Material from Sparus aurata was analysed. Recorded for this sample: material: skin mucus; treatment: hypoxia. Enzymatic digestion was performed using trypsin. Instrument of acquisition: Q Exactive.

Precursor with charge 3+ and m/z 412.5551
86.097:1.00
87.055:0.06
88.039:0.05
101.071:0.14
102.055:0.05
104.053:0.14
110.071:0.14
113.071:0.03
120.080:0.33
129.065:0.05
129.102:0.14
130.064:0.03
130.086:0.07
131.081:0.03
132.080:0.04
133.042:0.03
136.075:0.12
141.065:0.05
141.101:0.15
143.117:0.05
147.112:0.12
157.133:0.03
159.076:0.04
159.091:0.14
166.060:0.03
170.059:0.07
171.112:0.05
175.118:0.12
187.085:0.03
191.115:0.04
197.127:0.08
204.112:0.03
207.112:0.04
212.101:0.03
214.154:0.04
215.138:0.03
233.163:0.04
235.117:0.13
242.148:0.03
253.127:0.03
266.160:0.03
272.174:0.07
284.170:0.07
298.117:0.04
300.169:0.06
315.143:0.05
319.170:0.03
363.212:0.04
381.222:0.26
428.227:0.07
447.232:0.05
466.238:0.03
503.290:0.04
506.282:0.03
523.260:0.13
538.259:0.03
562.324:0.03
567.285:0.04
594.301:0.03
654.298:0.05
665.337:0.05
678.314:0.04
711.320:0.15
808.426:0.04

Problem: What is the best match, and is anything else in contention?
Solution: LWQIQADPHK (confident, 99%)

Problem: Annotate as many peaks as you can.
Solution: immonium L/I (86.097) | immonium D (88.039) | immonium Q (101.071) | immonium H (110.071) | y1-H2O (129.102) | y1-NH3 (130.086) | y1 (147.112) | immonium W (159.091) | y3^2 (191.115) | int(QI-CO) (214.154) | int(PH) (235.117) | int(QI) (242.148) | y2-H2O (266.160) | a2 (272.174) | y2 (284.170) | b2 (300.169) | int(WQ) (315.143) | y3-H2O (363.212) | y3 (381.222) | b3 (428.227) | y5 (567.285) | y6-NH3 (678.314) | y7 (808.426)

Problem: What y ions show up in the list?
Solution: y1, y2, y3, y5 and y7.

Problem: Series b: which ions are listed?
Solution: b2 and b3.

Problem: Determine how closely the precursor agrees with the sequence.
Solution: The error is -1.9 ppm, given a calculated m/z of 412.5559.

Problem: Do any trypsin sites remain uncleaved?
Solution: No, none.